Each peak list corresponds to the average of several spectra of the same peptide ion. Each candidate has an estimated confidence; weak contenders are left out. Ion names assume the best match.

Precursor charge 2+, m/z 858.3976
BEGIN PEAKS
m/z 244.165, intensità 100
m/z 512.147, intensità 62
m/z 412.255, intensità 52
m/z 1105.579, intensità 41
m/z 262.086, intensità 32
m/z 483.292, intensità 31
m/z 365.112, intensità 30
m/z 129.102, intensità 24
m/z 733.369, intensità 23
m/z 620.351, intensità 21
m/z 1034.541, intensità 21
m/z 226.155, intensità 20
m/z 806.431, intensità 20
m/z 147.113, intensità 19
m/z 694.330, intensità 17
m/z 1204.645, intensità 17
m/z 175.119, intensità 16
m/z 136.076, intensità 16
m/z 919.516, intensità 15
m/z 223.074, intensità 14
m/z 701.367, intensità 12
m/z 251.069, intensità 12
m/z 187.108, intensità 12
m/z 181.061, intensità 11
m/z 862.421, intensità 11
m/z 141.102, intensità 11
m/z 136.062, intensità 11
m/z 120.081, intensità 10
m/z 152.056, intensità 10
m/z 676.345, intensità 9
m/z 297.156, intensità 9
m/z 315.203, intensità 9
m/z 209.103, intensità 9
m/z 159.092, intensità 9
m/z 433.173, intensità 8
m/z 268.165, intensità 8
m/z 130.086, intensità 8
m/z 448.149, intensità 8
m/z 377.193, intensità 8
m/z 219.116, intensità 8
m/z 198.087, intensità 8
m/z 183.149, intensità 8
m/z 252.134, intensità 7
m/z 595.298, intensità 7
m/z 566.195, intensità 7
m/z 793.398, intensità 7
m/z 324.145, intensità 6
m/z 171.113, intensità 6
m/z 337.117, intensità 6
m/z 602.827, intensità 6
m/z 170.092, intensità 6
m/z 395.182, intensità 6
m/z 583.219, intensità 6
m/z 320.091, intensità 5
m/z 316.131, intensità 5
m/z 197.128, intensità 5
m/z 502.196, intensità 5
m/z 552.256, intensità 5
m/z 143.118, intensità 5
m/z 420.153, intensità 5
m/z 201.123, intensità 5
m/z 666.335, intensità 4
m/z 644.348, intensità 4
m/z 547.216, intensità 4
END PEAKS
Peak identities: 147.11: y1 +K; 244.17: y2 +P; 315.20: y3 +A; 412.26: y4 +P; 483.29: y5 +A; 620.35: y6 +H; 806.43: y7 +W; 919.52: y8 +L; 1034.54: y9 +D; 1105.58: y10 +A; 1204.65: y11 +V; 602.83: y11++; 676.35: y12++ +M[+15.9949]; 733.37: y13++ +N; 251.07: b2 +C[+47.9847]V; 365.11: b3 +N; 512.15: b4 +M[+15.9949]; 129.10: y1-H2O; 130.09: y1-NH3; 226.16: y2-H2O; 644.35: y12-CH4SO++; 701.37: y13-CH4SO++; 448.15: b4-CH4SO; 547.22: b5-CH4SO; 223.07: a2; 337.12: a3; 143.12: internal-VA-CO; 171.11: internal-VA; 209.10: internal-HA; 262.09: internal-NM[+15.9949]; 324.15: internal-WH; 377.19: internal-HAPA; 395.18: internal-WHA; 433.17: internal-M[+15.9949]VAD; 552.26: internal-DLWH; 159.09: imm. W
Best candidate: C[+47.9847]VNM[+15.9949]VADLWHAPAPK
Estimated confidence: very high, 99%
Next best: none in contention
Mods: trioxidation on C1 and oxidation on M4
Chemical formula: C74H114N20O23S2
Share of listed intensity explained: 74%

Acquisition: The sample analysed here came from Escherichia coli. Fragmented using HCD.